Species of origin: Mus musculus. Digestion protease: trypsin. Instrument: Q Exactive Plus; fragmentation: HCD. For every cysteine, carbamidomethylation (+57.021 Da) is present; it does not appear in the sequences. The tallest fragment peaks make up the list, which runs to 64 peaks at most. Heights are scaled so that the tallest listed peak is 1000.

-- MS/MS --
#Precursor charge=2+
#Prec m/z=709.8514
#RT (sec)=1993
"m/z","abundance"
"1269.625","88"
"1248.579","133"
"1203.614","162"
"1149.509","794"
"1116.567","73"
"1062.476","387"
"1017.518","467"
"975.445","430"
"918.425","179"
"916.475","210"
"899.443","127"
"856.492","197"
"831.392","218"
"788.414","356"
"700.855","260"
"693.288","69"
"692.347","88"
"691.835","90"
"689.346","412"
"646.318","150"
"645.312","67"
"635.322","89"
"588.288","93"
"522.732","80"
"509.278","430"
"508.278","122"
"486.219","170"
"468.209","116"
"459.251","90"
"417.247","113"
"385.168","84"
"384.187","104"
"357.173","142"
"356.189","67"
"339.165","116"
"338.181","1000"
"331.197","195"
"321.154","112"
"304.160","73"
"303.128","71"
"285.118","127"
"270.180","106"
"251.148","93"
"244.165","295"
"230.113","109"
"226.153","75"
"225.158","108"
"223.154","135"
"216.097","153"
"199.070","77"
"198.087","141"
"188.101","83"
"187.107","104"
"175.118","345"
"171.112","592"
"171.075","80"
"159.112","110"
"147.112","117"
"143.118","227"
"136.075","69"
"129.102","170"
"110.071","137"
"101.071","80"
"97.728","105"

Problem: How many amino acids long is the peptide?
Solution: Its length is 14 residues.

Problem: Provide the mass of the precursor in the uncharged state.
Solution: 1417.688 Da, which is the difference m/z − 1.00728 multiplied by 2.

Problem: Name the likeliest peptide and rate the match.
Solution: VAVSSGSGQNDLER
Posterior probability: 0.90

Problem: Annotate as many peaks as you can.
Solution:
101.071 immonium Q
143.118 a2
171.112 b2
175.118 y1
270.180 b3
304.160 y2
417.247 y3
522.732 y10-H2O^2+
645.312 b8
646.318 y5
831.392 y7
918.425 y8
975.445 y9
1062.476 y10
1149.509 y11
1248.579 y12

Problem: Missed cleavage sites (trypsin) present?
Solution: No missed cleavages.

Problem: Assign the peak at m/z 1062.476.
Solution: m/z 1062.476 is y10: the last 10 residues (SGSGQNDLER), charge 1+.

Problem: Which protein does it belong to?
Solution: GMP reductase 1 (Gmpr, Q9DCZ1), residues 99 to 112.